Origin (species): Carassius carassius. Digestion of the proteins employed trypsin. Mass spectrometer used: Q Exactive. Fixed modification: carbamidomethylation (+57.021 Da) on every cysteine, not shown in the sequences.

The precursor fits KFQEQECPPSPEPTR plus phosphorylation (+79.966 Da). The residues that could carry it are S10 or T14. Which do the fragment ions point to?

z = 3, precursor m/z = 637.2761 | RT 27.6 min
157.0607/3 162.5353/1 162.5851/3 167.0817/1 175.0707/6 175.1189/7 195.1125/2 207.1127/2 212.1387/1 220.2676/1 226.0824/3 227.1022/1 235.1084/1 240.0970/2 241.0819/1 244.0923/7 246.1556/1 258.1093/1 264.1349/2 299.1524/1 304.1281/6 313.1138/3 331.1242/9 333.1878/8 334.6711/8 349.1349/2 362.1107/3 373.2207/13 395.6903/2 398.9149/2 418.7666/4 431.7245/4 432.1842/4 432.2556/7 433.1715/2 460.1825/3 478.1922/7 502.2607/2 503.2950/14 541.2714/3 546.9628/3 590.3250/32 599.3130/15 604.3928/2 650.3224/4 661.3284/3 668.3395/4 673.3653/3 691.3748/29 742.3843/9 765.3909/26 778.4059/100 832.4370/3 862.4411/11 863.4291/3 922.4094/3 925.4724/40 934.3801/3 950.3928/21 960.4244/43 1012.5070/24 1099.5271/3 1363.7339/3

The modification lies on S10, hence KFQEQECPPS[Phospho]PEPTR. Compatible with y3 at 373.2207, y4 at 502.2607 and y5 at 599.3130: S10. Not compatible: T14.

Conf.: 99%
Ion assignments: 960.4244 y8; 765.3909 y7-H3PO4; 950.3928 b7; 599.3130 y5; 373.2207 y3; 862.4411 y8-H3PO4; 334.6711 y6-H3PO4²⁺; 175.1189 y1; 668.3395 y6-H3PO4; 431.7245 y8-H3PO4²⁺; 432.1842 y7²⁺; 661.3284 b5; 922.4094 a7; 362.1107 internal PPS[Phospho]; 502.2607 y4; 395.6903 b6²⁺